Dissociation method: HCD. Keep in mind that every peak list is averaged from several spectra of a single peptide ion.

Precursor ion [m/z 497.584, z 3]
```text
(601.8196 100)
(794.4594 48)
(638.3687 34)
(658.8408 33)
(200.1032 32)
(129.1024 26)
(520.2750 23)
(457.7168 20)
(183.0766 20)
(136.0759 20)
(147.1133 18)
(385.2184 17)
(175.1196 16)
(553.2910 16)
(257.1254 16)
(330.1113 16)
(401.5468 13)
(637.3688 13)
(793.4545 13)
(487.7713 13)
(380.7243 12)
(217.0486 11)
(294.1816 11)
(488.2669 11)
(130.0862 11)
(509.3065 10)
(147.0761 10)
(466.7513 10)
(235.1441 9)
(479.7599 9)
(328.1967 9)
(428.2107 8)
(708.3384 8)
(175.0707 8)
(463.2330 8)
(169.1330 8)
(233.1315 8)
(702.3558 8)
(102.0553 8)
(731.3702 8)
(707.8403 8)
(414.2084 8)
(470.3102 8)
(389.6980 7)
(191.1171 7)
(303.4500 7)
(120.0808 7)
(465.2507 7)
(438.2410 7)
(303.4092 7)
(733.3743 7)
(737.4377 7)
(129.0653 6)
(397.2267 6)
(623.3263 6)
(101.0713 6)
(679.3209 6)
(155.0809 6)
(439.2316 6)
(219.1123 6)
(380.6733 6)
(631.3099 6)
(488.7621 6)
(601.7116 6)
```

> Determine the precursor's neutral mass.
The calculation (m/z − 1.00728) × 3 returns 1489.730 Da.

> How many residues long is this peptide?
13 residues in total.

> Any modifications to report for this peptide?
No.

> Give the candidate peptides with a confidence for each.
SSNPMVDRSTIQR
Est. probability: 0.99

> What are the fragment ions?
y1 175.1196; y6 2+ 380.7243; y7 2+ 438.2410; y8 2+ 487.7713; y9 2+ 553.2910; y10 2+ 601.8196; y10 3+ 401.5468; y12 2+ 702.3558; b2 175.0707; a2 147.0761; Q immonium 101.0713; y8 2+ 13C 488.2669; y8 2+ 13C2 488.7621